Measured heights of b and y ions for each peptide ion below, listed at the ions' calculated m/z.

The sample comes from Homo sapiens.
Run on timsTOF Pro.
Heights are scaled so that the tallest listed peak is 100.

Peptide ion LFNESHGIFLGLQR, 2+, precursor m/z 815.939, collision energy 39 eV
261.160	13	b2
303.178	16	y2
375.203	41	b3
416.262	26	y3
473.283	29	y4
504.245	38	b4
586.367	38	y5
591.277	35	b5
728.336	26	b6
733.436	82	y6
785.358	21	b7
846.520	12	y7
898.442	9	b8
903.541	100	y8
1040.600	61	y9
1045.510	15	b9
1127.632	3	y10
1158.594	13	b10
1256.675	15	y11
1328.700	13	b12
1370.718	3	y12

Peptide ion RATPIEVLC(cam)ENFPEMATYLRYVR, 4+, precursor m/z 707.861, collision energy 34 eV
329.193	4	b3
334.690	7	b6++
384.224	10	b7++
440.766	12	b8++
520.781	6	b9++
642.324	4	b11++
668.373	100	b6
699.864	7	y11++
764.385	8	b13++
767.441	29	b7
773.398	4	y12++
828.906	7	b14++
830.419	4	y13++
880.525	32	b8
894.941	3	y14++
974.956	10	y15++
1031.498	5	y16++
1081.032	4	y17++
1118.542	3	b19++
1283.641	4	b11

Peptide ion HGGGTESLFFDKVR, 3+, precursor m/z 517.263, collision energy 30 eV
195.088	33	b2
259.158	6	y4++
274.187	14	y2
309.131	8	b4
313.630	12	b7++
332.692	30	y5++
402.282	37	y3
406.227	17	y6++
410.178	38	b5
506.285	14	y8++
517.241	13	b10++
517.309	31	y4
539.221	38	b6
626.253	74	b7
649.841	10	y11++
664.378	100	y5
706.862	12	y13++
739.337	14	b8
811.446	35	y6
886.405	15	b9
924.530	12	y7
1011.562	7	y8
1140.605	14	y9

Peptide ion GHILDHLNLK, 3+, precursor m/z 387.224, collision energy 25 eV
195.088	83	b2
260.197	82	y2
308.172	11	b3
312.695	82	y5++
337.174	65	b6++
374.240	69	y3
393.716	72	b7++
421.256	43	b4
450.738	53	b8++
487.324	48	y4
536.283	83	b5
551.822	9	y9++
624.383	9	y5
673.342	100	b6
739.410	43	y6
852.494	38	y7

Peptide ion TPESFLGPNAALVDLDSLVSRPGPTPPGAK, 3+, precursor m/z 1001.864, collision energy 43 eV
328.150	15	b3
411.229	17	y9++
415.182	95	b4
469.277	28	y5
562.251	100	b5
667.377	56	y7
675.335	17	b6
682.388	66	y14++
724.399	31	y8
732.356	83	b7
821.452	92	y9
853.957	42	y17++
903.491	14	y18++
943.452	31	b9
960.033	27	y19++
977.553	17	y10
1014.489	28	b10
1031.071	44	y21++
1064.585	50	y11
1092.071	45	b21++
1136.618	60	y23++
1140.597	7	b22++
1165.129	81	y24++
1221.671	38	y25++
1295.205	56	y26++
1338.721	16	y27++
1403.243	40	y28++
1412.706	13	b14

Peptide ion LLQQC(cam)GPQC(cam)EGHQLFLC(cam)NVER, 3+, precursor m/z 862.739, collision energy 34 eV
227.175	83	b2
304.162	47	y2
339.155	100	y5++
403.230	47	y3
483.293	21	b4
643.323	88	b5
677.304	22	y5
790.388	34	y6
937.456	10	y7
972.446	38	y16++
1050.540	40	y8
1052.462	12	y17++
1116.491	44	y18++
1180.520	41	y19++